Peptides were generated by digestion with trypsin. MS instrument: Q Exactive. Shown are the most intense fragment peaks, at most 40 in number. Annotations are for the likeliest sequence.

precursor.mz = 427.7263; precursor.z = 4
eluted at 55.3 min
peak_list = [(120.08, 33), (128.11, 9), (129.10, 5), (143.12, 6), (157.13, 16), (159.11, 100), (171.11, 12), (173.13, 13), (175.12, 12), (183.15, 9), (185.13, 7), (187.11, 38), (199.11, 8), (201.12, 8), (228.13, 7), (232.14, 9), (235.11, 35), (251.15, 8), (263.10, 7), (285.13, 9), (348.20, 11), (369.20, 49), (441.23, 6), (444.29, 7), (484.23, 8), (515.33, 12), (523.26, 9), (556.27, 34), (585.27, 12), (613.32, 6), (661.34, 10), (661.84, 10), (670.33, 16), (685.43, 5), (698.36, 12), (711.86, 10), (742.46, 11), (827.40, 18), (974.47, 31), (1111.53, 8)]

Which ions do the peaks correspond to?
175.12  y1
232.14  y2
369.20  y3
484.23  y4
585.27  y5
698.36  y6
827.40  y7
974.47  y8
1111.53  y9
556.27  y9^2+
661.34  y11^2+
441.23  y11^3+
711.86  y12^2+
187.11  b2
159.11  a2
171.11  internal TP-CO
173.13  internal VT-CO
199.11  internal TP
201.12  internal VT
251.15  internal LH
285.13  internal HF
348.20  internal PLH
120.08  imm. F
661.84  y11^2+ M+1

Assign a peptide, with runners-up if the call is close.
{"VSVTPLHFELTDHGR": "99%"}